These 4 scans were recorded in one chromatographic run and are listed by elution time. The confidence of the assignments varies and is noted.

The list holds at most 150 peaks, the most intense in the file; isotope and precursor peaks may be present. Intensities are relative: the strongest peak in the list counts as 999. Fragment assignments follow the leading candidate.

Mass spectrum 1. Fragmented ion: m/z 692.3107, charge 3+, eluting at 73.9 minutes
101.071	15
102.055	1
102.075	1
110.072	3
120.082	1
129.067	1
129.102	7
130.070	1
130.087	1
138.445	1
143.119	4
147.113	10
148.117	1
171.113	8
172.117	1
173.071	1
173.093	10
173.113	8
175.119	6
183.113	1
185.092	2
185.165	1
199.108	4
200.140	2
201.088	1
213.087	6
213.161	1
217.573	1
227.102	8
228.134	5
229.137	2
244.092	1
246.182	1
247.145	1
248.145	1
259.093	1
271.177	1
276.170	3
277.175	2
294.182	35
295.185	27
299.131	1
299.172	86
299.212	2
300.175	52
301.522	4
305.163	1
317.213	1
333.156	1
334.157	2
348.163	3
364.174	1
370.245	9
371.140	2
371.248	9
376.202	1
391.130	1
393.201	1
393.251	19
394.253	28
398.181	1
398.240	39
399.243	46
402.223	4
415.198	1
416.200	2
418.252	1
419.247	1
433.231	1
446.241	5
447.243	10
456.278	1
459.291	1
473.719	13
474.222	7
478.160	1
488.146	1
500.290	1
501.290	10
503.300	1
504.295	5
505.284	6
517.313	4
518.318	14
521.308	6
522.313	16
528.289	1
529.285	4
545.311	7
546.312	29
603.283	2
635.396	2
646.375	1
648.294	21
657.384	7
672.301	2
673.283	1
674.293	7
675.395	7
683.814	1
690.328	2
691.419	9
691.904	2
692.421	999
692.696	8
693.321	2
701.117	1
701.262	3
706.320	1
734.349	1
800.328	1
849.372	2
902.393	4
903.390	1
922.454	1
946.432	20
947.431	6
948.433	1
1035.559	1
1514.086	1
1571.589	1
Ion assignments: E immonium at 102.06, y1-H2O at 129.10, y1-NH3 at 130.09, y1 at 147.11, y1 M+1 at 148.12, a2 at 185.17, b2 at 213.16, y2 at 246.18, y4-H2O at 370.25, y5 at 459.29, y9++ at 473.72, y9++ M+1 at 474.22, b5 at 603.28, b6-H2O at 672.30, b6-NH3 at 673.28, y7 at 734.35, y8 at 849.37, b8 at 902.39, b8 M+1 at 903.39, y9 at 946.43, y9 M+1 at 947.43, y9 M+2 at 948.43
Peptide: VLM[Oxidation]NESPDPEPDC[Carbamidomethyl]DAAAVK via the M+1 peak
Assignment confidence: 90%
Competing matches: nothing close
Observed mass: 2073.910 Da (M+1 peak)

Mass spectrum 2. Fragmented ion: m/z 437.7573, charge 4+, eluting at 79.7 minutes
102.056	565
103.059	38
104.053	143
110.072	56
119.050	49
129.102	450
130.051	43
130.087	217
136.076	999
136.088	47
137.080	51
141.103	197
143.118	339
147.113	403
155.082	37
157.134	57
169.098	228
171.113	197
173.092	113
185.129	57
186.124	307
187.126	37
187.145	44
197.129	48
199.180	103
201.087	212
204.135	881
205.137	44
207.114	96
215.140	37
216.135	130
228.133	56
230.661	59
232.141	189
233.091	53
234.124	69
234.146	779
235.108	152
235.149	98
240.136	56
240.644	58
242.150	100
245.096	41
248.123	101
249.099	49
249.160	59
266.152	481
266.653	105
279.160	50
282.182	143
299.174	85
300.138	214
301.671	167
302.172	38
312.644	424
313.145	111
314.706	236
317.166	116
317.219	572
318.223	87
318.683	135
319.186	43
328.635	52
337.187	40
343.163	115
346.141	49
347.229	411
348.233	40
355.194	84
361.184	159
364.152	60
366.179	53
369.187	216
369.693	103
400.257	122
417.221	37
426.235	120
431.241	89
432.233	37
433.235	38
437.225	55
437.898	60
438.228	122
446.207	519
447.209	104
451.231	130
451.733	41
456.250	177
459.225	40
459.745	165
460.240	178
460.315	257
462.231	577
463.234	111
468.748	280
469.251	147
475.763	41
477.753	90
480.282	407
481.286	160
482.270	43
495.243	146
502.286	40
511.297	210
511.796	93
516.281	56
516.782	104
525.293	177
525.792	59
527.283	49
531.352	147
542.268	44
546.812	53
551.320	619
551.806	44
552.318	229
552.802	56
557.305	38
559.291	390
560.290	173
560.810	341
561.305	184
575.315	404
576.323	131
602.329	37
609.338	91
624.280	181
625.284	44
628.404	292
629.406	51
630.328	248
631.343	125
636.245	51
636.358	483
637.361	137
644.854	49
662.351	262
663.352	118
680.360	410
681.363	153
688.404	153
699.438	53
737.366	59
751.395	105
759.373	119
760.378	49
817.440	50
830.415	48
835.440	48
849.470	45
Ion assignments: E immonium at 102.06, E immonium M+1 at 103.06, H immonium at 110.07, y1-H2O at 129.10, y1-NH3 at 130.09, a2 at 143.12, y1 at 147.11, b2 at 171.11, y2-H2O at 216.14, y4++ at 230.66, y2 at 234.15, y2 M+1 at 235.15, internal APA at 240.14, internal IAP at 282.18, y6++ at 314.71, y3 at 347.23, y3 M+1 at 348.23, internal VEH at 366.18, internal K[Carbamidomethyl]TI at 400.26, b8-H2O++ at 459.75, b8-NH3++ at 460.24, y4 at 460.32, b8++ at 468.75, b8++ M+1 at 469.25, b9-H2O++ at 516.28, b9-NH3++ at 516.78, b9++ at 525.29, b9++ M+1 at 525.79, y5 at 531.35, b10-H2O++ at 551.81, b10++ at 560.81, b11++ at 609.34, y6 at 628.40, y6 M+1 at 629.41, b12++ at 644.85, y7 at 699.44, b7-H2O at 817.44, b7 at 835.44
Peptide: AVEHVNK[Carbamidomethyl]TIAPALISK
Assignment confidence: 45%
Competing matches: AVEH[Carbamidomethyl]VNKTIAPALISK, 20%
Observed mass: 1747.000 Da

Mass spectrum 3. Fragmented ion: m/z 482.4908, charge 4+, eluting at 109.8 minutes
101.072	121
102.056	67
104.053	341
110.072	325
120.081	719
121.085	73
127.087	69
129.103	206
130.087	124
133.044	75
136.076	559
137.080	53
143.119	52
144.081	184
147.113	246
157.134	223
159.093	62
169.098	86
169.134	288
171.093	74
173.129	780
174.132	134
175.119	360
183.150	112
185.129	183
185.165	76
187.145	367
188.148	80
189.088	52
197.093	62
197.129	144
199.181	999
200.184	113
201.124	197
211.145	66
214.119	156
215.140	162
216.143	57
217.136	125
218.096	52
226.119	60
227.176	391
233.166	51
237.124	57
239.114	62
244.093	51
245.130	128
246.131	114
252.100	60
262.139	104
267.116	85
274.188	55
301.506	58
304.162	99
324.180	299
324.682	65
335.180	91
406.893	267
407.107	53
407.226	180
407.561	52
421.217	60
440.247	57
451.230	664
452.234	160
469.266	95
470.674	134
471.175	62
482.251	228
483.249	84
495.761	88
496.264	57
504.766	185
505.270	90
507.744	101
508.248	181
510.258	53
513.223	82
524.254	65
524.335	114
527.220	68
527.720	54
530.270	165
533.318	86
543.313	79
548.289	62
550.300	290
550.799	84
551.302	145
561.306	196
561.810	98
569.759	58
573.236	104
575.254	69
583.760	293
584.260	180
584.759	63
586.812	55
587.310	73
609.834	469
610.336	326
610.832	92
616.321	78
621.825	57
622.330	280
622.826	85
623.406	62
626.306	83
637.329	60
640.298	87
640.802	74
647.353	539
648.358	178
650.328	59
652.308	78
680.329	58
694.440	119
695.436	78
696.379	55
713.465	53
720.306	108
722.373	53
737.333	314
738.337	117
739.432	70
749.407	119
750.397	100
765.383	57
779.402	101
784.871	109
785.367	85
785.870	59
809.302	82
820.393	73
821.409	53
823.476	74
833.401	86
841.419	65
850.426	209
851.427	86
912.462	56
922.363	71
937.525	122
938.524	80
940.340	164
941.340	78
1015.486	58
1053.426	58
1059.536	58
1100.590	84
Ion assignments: E immonium at 102.06, M immonium at 104.05, H immonium at 110.07, F immonium at 120.08, F immonium M+1 at 121.09, C(cam) immonium at 133.04, y1 at 175.12, a2 at 199.18, a2 M+1 at 200.18, y3++ at 226.12, b2 at 227.18, y2 at 304.16, y5++ at 324.18, y5++ M+1 at 324.68, y3 at 451.23, y3 M+1 at 452.23, y9-H2O++ at 548.29, y4 at 550.30, y4 M+1 at 551.30, b10++ at 583.76, b10++ M+1 at 584.26, b10++ M+2 at 584.76, b11++ at 640.30, b11++ M+1 at 640.80, y5 at 647.35, y5 M+1 at 648.36, y13++ at 784.87, y13++ M+1 at 785.37, y13++ M+2 at 785.87
Peptide: LLMGC[Carbamidomethyl]THHSEIPVFER via the M+1 peak
Assignment confidence: 99%
Competing matches: nothing close
Observed mass: 1925.934 Da (M+1 peak)

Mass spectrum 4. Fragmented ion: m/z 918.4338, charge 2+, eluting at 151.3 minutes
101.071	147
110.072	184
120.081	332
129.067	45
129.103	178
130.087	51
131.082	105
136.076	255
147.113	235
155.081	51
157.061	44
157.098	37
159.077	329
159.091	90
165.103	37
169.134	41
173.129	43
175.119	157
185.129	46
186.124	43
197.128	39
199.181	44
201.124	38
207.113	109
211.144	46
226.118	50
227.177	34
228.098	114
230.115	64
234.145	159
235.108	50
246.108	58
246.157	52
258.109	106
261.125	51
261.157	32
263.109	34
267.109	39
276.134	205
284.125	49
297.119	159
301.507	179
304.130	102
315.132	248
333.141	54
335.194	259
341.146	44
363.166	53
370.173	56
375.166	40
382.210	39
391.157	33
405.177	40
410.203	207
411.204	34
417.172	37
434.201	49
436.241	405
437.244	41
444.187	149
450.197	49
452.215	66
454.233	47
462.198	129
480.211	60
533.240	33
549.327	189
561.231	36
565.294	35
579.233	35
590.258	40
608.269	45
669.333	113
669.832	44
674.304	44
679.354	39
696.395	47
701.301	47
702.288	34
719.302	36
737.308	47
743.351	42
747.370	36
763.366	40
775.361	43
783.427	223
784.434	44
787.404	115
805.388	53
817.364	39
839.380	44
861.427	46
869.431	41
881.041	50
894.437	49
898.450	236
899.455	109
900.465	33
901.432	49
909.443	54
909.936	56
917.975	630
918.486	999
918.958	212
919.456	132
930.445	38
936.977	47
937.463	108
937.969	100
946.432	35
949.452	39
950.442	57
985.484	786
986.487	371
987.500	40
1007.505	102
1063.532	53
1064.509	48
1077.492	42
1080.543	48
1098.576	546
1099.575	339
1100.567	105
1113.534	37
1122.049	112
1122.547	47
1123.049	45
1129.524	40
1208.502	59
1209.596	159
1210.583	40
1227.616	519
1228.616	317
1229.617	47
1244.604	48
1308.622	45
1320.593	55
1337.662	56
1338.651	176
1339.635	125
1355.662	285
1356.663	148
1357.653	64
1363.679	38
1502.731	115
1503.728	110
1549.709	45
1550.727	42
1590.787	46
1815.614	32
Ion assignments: Q immonium at 101.07, F immonium at 120.08, y1-H2O at 129.10, y1-NH3 at 130.09, a2 at 131.08, y1 at 147.11, b2 at 159.08, internal LS-CO at 173.13, internal LS at 201.12, internal SF-CO at 207.11, b3-H2O at 228.10, internal QE-CO at 230.12, y2 at 234.15, internal SF at 235.11, b3 at 246.11, internal QE at 258.11, internal FQ at 276.13, b4-H2O at 315.13, b4 at 333.14, y3 at 335.19, internal SFQ at 363.17, internal FQE at 405.18, y4 at 436.24, y4 M+1 at 437.24, internal SSFQ at 450.20, a5 at 452.22, b5-H2O at 462.20, b5 at 480.21, y5 at 549.33, b6-H2O at 590.26, b6 at 608.27, y12-H2O++ at 669.33, y12-H2O++ M+1 at 669.83, y6 at 696.40, b7-H2O at 719.30, b7 at 737.31, y13-NH3++ at 743.35, y7 at 783.43, y7 M+1 at 784.43, y8 at 898.45, y8 M+1 at 899.46, y8 M+2 at 900.47, y9 at 985.48, y9 M+1 at 986.49, y10 at 1098.58, y10 M+1 at 1099.58, y11-H2O at 1209.60, y11-NH3 at 1210.58, y11 at 1227.62, y11 M+1 at 1228.62, y11 M+2 at 1229.62, y12-H2O at 1337.66, y12-NH3 at 1338.65, y12 at 1355.66, y12 M+1 at 1356.66, y13 at 1502.73, y13 M+1 at 1503.73
Peptide: SASSFQELSDSFLTTSK via the M+1 peak
Assignment confidence: 90%
Competing matches: nothing close
Observed mass: 1834.853 Da (M+1 peak)

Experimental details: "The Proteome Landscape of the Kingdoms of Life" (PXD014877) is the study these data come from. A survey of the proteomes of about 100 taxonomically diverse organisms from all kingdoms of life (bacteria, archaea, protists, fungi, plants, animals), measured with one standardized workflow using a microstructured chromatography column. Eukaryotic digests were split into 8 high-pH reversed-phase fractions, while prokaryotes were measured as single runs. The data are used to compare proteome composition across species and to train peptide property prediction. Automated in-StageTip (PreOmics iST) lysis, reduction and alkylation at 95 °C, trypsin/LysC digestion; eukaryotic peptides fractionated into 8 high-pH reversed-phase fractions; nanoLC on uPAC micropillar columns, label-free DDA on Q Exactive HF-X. Peptides were generated by digestion with trypsin. Spectra were acquired by HCD fragmentation.